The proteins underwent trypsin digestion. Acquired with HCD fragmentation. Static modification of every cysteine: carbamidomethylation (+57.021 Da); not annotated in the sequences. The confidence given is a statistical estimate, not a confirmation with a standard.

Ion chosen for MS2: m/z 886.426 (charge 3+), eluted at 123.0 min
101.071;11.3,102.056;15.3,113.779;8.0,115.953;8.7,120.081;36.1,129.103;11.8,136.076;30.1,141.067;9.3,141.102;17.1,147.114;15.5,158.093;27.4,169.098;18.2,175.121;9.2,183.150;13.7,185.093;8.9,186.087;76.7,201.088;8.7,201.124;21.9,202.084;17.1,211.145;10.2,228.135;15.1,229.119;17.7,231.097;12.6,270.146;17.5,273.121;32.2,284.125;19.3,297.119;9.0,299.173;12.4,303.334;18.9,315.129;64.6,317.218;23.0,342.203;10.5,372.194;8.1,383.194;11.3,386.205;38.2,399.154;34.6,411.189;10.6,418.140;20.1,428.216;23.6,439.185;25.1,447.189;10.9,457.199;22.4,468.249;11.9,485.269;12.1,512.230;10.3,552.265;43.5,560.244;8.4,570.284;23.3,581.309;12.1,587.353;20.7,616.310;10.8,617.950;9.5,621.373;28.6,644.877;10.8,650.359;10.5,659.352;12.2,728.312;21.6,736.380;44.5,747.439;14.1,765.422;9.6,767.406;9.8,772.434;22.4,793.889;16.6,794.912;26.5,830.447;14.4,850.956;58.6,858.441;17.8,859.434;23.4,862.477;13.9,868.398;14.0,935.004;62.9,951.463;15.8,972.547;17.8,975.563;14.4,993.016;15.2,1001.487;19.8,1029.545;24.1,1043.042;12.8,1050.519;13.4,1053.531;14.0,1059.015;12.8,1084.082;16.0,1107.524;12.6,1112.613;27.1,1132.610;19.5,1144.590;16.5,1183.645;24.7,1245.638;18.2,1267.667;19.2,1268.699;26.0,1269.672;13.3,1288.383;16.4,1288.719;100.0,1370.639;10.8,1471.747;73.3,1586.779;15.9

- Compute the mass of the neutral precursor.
  Evaluating 3 × (m/z − 1.00728) gives 2656.256 Da.

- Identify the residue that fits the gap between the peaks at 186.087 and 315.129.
  Peak-to-peak difference 129.042; matches glutamate (E), residue mass 129.043.

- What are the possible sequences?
  NAELLDINGMDPETGDTVLHEFVK (confidence 0.99)

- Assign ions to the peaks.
  102.056: imm. E; 120.081: imm. F; 129.103: y(1)-H2O; 147.114: y(1); 158.093: a(2); 186.087: b(2); 297.119: b(3)-H2O; 315.129: b(3); 342.203: int(LLD); 411.189: b(4)-NH3; 418.140: int(NGMD); 428.216: b(4); 659.352: y(5); 736.380: y(13)++; 772.434: y(6); 793.889: y(14)++; 972.547: y(8); 1001.487: y(18)++; 1059.015: y(19)++; 1144.590: y(10); 1245.638: y(11); 1471.747: y(13); 1586.779: y(14)

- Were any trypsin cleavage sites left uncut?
  None were missed.

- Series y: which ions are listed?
  y1, y5, y6, y8, y10, y11, y13, y14, y18 and y19.

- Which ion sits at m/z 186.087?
  The annotation at m/z 186.087 is b(2), which stands for the first 2 residues (NA), charge 1+.